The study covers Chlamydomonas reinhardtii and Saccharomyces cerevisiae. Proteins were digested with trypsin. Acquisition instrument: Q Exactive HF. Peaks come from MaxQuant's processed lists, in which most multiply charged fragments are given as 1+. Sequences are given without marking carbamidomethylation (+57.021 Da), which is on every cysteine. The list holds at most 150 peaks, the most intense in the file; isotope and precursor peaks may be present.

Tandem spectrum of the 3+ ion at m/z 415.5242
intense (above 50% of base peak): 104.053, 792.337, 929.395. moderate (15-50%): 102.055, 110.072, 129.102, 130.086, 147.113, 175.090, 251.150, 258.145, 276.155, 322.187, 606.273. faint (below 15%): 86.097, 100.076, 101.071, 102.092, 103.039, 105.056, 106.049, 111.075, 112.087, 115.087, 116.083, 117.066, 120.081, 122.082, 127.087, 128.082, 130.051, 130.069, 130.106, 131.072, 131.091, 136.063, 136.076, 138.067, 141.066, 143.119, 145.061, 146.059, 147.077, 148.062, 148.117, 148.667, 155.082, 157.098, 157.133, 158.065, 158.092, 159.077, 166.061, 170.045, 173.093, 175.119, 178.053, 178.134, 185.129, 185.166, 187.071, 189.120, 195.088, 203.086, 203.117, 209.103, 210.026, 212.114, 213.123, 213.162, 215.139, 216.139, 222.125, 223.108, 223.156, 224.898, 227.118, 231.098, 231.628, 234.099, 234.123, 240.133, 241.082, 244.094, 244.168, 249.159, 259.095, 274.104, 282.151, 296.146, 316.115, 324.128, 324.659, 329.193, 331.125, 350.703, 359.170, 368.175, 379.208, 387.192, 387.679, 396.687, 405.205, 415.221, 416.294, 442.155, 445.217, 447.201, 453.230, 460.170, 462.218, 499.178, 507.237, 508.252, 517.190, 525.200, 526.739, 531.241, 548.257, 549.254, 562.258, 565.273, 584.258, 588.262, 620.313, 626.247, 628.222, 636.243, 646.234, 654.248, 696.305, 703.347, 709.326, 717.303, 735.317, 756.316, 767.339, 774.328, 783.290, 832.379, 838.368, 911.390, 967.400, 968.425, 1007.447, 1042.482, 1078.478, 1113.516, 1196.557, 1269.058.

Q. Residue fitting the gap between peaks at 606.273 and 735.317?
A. With a residue mass of 129.043, glutamate (E) matches the gap of 129.044.

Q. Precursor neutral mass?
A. (m/z − 1.00728) × 3 = 1243.551 Da.

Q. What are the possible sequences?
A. MALHGEGSGEEK
Chance of being right: 99%
Competing matches: none

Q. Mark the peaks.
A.
- 86.097: Imm-L/I
- 102.055: Imm-E
- 104.053: Imm-M
- 105.056: Imm-M isotope
- 110.072: Imm-H
- 111.075: Imm-H isotope
- 117.066: int. GS-CO
- 129.102: y1-H2O
- 130.069: y2-NH3++
- 130.086: y1-NH3
- 131.091: y1-NH3 isotope
- 145.061: int. GS
- 147.113: y1
- 148.117: y1 isotope
- 157.133: int. AL-CO
- 159.077: int. GE-CO
- 175.090: a2
- 185.129: int. AL
- 187.071: int. GE
- 195.088: int. HG
- 203.086: b2
- 223.156: int. LH-CO
- 227.118: b4++
- 231.098: int. EE-CO
- 241.082: int. EE-H2O
- 244.094: int. GEG
- 251.150: int. LH
- 258.145: y2-H2O
- 259.095: int. EE
- 274.104: int. EGS
- 276.155: y2
- 316.115: int. GEE
- 322.187: int. ALH
- 324.128: int. HGE
- 331.125: int. GEGS
- 379.208: int. ALHG
- 387.192: y3-H2O
- 453.230: b4
- 462.218: y4
- 531.241: y5-H2O
- 548.257: y11-H2O++
- 549.254: y5
- 588.262: y6-H2O
- 606.273: y6
- 717.303: y7-H2O
- 735.317: y7
- 774.328: y8-H2O
- 792.337: y8
- 911.390: y9-H2O
- 929.395: y9
- 1042.482: y10
- 1113.516: y11

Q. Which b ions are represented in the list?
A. b2 and b4.

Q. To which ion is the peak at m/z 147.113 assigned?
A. The m/z 147.113 peak is y1, meaning the last residue (K), charge 1+.

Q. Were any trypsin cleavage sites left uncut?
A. None.